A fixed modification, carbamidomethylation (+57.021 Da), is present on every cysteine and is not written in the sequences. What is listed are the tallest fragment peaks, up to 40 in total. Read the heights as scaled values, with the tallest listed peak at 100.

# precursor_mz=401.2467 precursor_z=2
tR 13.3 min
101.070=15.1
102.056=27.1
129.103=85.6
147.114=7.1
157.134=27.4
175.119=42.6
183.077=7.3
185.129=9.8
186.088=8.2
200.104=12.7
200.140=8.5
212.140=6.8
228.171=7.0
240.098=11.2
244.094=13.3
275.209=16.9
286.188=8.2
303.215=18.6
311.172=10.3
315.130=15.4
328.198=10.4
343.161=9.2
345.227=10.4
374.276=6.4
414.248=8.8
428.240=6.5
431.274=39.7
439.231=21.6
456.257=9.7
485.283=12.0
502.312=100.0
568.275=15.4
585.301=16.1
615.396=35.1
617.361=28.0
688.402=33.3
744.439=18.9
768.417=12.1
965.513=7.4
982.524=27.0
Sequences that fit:
#1 LANEVKK: very likely, 95%
Modifications: none | Formula: C35H64N10O11 | Calculated mass: 800.4756 Da | Mass error: +4.0 ppm | Explained intensity: 32% | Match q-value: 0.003 | Order taken from the database: N3-E4
Peak annotations: 129.103 -> y1-H2O, 688.402 -> y6, 617.361 -> y5, 157.134 -> a2, 102.056 -> E immonium, 275.209 -> y2, 328.198 -> b6++, 185.129 -> b2, 147.114 -> y1, 374.276 -> y3
Apparently also in the isolation window: KAQQELAQKR (3+, m/z 400.57): 175.119 -> y1, 200.140 -> b2, 303.215 -> y2, 431.274 -> y3, 456.257 -> b4, 502.312 -> y4, 585.301 -> b5, 615.396 -> y5, 744.439 -> y6

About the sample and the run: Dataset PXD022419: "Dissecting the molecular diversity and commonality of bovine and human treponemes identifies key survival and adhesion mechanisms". Conditions of this sample: material: cell pellet. Protease used: trypsin. The instrument in this experiment was Q Exactive.